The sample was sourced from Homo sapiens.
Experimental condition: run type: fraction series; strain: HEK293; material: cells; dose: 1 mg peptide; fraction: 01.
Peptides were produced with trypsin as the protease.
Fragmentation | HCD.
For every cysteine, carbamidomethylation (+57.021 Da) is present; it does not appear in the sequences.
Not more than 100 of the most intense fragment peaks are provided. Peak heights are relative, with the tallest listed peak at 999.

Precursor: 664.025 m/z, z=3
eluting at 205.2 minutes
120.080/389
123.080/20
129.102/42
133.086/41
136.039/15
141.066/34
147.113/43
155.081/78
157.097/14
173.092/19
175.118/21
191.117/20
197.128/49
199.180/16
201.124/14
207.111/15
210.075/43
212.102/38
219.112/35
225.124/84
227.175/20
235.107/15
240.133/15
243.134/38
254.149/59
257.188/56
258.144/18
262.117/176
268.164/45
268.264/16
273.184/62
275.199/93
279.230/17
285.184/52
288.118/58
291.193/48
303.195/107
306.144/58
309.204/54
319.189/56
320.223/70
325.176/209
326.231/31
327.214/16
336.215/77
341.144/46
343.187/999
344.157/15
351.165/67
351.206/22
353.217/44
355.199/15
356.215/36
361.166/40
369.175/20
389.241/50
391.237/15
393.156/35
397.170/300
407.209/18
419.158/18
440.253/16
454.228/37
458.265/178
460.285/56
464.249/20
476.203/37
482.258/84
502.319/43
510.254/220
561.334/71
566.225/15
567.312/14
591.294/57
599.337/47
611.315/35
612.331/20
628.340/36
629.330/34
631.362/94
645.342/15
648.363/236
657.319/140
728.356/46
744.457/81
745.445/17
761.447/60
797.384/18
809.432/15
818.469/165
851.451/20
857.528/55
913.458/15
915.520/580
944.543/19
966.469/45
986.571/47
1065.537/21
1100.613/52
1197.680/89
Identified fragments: {"175.118": "y1", "460.285": "y4", "561.334": "y5", "648.363": "y6", "761.447": "y7", "818.469": "y8", "915.520": "y9", "458.265": "y9 2+", "225.124": "b2", "397.170": "b4", "510.254": "b5", "657.319": "b6", "728.356": "b7", "207.111": "b2-H2O", "797.384": "b8-H2O", "197.128": "a2", "254.149": "a3", "369.175": "a4", "482.258": "a5", "629.330": "a6", "240.133": "internal GIS-H2O", "258.144": "internal GIS", "268.164": "internal LPG", "306.144": "internal FAS", "355.199": "internal PGIS", "120.080": "imm(F)"}
Rank 1: (-17.03)-QLGDLFASFLPGISTALTR 99%
Modifications: cyclisation to pyroglutamate on the N-terminus
Chemical formula: C92H144N22O27
Calculated mass: 1989.0571 Da
Share of listed intensity explained: 42%
Bonds covered: 12 of 18
Order not fixed by the main ion series: Q1-L2, G3-D4, S8-L10, A16-T18